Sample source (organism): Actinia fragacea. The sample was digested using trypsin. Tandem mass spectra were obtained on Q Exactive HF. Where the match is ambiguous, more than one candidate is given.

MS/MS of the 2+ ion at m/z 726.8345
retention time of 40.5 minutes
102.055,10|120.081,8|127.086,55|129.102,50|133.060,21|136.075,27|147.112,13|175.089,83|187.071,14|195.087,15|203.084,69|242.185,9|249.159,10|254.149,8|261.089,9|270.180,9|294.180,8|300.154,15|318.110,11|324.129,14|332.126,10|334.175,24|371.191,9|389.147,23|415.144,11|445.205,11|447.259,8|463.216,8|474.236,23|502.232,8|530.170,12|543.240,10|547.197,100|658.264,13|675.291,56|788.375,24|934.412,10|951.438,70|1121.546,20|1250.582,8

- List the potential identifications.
  1. AMEGIYIKPDSDN (0.99)

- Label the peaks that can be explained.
  102.06  E immonium
133.06  y1
136.08  Y immonium
175.09  a2
187.07  int. EG
203.08  b2
242.19  int. IK
261.09  int. ME
300.15  int. EGI
318.11  int. MEG
332.13  b3
334.18  int. GIY
389.15  b4
415.14  int. PDSD
447.26  int. GIYI
463.22  int. EGIY
474.24  a5
502.23  b5
530.17  y5-17
547.20  y5
658.26  y6-17
675.29  y6
788.38  y7
934.41  y8-17
951.44  y8
1121.55  y10
1250.58  y11

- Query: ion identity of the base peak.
  m/z 547.197: y5, the last 5 residues (PDSDN), charge 1+.